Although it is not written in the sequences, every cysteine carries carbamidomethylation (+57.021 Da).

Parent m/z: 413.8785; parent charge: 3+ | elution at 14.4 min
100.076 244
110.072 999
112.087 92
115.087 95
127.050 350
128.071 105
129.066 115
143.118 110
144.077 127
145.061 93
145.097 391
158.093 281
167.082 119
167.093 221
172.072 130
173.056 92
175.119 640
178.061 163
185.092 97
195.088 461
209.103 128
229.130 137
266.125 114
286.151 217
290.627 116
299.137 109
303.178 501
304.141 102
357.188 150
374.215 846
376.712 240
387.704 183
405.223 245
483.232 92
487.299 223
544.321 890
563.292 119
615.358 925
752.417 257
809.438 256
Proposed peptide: not identified
Precursor neutral mass: 1238.614 Da

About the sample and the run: Organism(s): Homo sapiens. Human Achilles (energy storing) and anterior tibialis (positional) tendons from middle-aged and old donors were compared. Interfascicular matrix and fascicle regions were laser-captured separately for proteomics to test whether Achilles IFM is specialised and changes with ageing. The sample: material: Achilles tendon; extract: fascicle (laser capture). Enzymatic digestion was performed using trypsin. The data come from Q Exactive.